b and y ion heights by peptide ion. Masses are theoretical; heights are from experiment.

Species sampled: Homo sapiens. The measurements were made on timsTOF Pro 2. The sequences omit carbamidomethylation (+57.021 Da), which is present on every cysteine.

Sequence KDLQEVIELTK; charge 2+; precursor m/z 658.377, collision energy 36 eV
490.287	100	y4
603.371	64	y5
702.440	45	y6
826.467	53	b7
831.482	61	y7
955.509	45	b8
959.541	24	y8
1068.594	51	b9
1187.652	29	y10

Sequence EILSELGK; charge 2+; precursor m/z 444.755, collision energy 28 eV
317.218	100	y3
443.250	8	b4
446.261	28	y4
533.293	68	y5
646.377	86	y6
759.461	36	y7

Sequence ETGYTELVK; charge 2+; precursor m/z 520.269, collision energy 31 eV
288.119	50	b3
451.182	92	b4
488.308	42	y4
589.356	47	y5
752.419	66	y6
809.440	85	y7
893.425	38	b8
910.488	100	y8

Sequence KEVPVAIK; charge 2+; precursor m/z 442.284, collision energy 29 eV
258.145	47	b2
260.197	21	y2
331.234	33	y3
357.213	48	b3
430.302	37	y4
454.266	35	b4
527.355	98	y5
624.372	57	b6
626.424	76	y6
737.456	29	b7
755.466	100	y7

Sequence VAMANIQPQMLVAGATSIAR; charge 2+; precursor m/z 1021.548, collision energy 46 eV
373.190	71	b4
446.272	47	y4
487.233	54	b5
547.320	53	y5
600.317	61	b6
618.357	76	y6
675.378	67	y7
728.376	79	b7
746.416	46	y8
845.484	29	y9
958.568	47	y10
1084.528	21	b10
1089.609	44	y11
1217.667	46	y12
1296.680	41	b12
1314.720	100	y13
1367.717	86	b13
1424.739	37	b14
1442.778	52	y14
1495.776	54	b15
1555.862	45	y15

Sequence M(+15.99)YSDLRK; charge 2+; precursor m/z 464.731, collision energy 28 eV
311.106	51	b2
398.138	63	b3
416.298	55	y3
513.165	50	b4
531.325	62	y4
618.357	100	y5
781.420	65	y6

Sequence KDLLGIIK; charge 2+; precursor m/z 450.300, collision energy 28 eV
260.197	10	y2
430.302	100	y4
470.297	13	b4
527.319	65	b5
543.386	62	y5
640.403	82	b6
656.471	28	y6
753.487	52	b7
771.497	39	y7

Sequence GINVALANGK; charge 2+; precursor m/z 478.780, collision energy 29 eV
318.177	80	y3
455.261	95	b5
502.298	79	y5
573.336	100	y6
672.404	83	y7
786.447	74	y8

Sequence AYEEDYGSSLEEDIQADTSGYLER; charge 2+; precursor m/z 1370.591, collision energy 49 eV
771.283	11	b6
825.410	35	y7
940.437	33	y8
1011.474	43	y9
1139.533	35	y10
1244.495	22	b11
1252.617	100	y11
1367.644	23	y12
1373.538	42	b12
1496.686	22	y13
1601.649	39	b14
1625.729	47	y14

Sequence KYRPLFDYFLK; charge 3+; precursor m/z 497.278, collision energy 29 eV
260.197	37	y2
403.240	48	b6²⁺
416.716	35	y6²⁺
448.267	18	b3
460.753	42	b7²⁺
542.285	46	b8²⁺
570.329	18	y4
599.835	100	y9²⁺
615.819	26	b9²⁺
658.404	38	b5
672.361	62	b10²⁺
681.366	46	y10²⁺
685.356	13	y5
805.472	16	b6
832.424	33	y6
920.499	51	b7
1042.561	34	y8
1230.631	20	b9

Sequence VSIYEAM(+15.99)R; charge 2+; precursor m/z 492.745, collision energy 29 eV
322.154	28	y2
393.191	25	y3
463.255	22	b4
522.234	55	y4
685.297	100	y5
798.381	24	y6
810.370	15	b7
885.413	28	y7

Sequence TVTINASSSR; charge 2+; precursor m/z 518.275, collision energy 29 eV
302.171	22	b3
415.255	11	b4
436.215	19	y4
507.252	10	y5
600.335	9	b6
621.295	100	y6
687.367	16	b7
734.379	13	y7
835.427	42	y8

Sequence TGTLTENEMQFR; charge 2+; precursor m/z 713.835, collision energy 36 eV
373.208	79	b4
450.246	96	y3
474.256	91	b5
710.329	74	y5
824.372	44	y6
953.415	50	y7
1054.462	100	y8